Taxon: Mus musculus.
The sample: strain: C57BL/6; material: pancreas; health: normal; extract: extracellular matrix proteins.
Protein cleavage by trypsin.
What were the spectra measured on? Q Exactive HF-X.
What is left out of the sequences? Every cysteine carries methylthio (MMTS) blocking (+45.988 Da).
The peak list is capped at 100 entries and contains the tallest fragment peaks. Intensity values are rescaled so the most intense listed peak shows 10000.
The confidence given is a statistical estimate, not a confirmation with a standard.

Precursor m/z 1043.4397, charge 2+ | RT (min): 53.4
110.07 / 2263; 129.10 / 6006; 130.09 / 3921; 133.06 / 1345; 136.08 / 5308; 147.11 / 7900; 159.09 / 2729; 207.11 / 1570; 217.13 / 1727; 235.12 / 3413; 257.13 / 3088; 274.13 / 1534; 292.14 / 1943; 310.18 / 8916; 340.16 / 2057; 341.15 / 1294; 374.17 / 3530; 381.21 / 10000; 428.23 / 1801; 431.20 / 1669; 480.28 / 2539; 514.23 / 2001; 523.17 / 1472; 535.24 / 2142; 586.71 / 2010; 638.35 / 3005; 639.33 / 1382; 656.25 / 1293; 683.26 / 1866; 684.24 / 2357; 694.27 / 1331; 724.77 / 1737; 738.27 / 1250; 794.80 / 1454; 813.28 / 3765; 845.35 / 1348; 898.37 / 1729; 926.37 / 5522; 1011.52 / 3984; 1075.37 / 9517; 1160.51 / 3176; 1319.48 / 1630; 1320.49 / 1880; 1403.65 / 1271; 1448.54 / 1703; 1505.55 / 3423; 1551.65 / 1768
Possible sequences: {"GWGPHCEICPFEGTVAYK": "near certain, 99%"}
Modifications: only the fixed ones | Chemical formula: C93H132N22O25S4 | Monoisotopic mass: 2084.8617 Da | Mass error: +1.5 ppm | Cleavages seen: 13 of 17 | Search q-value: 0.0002 | From protein: Fibrillin-1 (Fbn1, Q61554) | Location: 2372-2389 | Taxon: Mus musculus | Measured neutral mass: 2084.865 Da | Order not fixed by the main ion series: G1-H5
Fragment matches: immonium H at 110.07 | y1-H2O at 129.10 | y1-NH3 at 130.09 | immonium Y at 136.08 | y1 at 147.11 | immonium W at 159.09 | int PH at 235.12 | int GPH at 292.14 | y2 at 310.18 | int PFE at 374.17 | y3 at 381.21 | int PFEG at 431.20 | y4 at 480.28 | int CPFE at 523.17 | b5 at 535.24 | b10^2+ at 586.71 | y6 at 638.35 | a6 at 656.25 | b6 at 684.24 | b12^2+ at 724.77 | b14-H2O^2+ at 794.80 | b7 at 813.28 | a8 at 898.37 | b8 at 926.37 | y9 at 1011.52 | b9 at 1075.37 | y10 at 1160.51 | b11 at 1319.48 | b11 isotope at 1320.49 | b12 at 1448.54 | b13 at 1505.55 | y13 at 1551.65